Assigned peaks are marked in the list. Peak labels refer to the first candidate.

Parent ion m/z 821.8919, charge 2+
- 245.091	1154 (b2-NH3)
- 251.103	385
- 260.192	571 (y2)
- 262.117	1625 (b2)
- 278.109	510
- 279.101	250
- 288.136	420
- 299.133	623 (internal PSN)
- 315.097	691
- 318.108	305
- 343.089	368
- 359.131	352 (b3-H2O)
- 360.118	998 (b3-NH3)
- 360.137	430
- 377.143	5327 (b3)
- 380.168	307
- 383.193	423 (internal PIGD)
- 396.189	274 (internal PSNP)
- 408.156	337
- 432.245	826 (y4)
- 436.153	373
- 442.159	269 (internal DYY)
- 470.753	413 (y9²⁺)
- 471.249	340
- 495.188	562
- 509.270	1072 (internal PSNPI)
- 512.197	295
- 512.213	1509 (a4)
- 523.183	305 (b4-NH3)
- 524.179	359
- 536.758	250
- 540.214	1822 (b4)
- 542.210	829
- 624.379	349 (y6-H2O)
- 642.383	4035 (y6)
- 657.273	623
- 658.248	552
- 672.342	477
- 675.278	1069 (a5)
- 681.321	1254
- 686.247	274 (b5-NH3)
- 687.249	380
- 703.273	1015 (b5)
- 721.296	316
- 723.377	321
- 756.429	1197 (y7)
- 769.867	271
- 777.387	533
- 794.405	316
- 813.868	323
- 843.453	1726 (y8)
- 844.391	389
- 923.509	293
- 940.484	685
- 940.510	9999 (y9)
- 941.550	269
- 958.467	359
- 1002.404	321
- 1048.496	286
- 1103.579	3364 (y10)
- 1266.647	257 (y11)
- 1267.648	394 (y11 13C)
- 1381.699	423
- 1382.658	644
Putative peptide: NFDYYPSNPIGDLK
Estimated confidence: very strong
Alternative assignments: none found
Modifications: none
Molecular formula: C76H107N17O24
Precursor error: +1.1 ppm
Intensity explained: 72%
Bonds covered: 9 of 13
Protein match: Uncharacterized protein C16H5.12c (SPBC16H5.12c, O42947)
Organism: Schizosaccharomyces pombe
Neutral mass: 1641.769 Da

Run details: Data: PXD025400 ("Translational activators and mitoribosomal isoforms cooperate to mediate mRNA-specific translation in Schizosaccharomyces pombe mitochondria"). The sample is from Schizosaccharomyces pombe 927. Sample details: material: mitochondria; extract: anti-cMyc immunoprecipitate. Peptides were generated by digestion with trypsin. Data were collected on timsTOF Pro.